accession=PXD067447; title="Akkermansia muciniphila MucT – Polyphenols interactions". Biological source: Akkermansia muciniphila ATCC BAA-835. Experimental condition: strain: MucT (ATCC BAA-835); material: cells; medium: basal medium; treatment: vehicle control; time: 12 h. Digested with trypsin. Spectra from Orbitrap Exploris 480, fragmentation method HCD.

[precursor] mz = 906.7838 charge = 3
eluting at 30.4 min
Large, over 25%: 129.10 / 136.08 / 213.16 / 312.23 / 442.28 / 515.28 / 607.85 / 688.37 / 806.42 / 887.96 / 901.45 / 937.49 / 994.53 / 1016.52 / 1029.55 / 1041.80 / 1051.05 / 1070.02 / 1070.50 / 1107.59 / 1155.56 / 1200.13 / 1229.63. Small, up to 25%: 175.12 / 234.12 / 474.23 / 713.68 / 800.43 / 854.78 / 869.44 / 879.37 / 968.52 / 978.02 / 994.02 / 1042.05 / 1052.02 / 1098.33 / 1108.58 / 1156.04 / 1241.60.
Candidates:
1) NFQEISHAYQQTELPMLAEKNAR | 0.60
Peak annotations: [(136.08, "Y immonium"), (175.12, "y(1)"), (234.12, "a(2)"), (515.28, "y(9)++"), (688.37, "y(6)"), (806.42, "y(14)-NH3++"), (887.96, "y(15)-NH3++"), (1029.55, "y(9)")]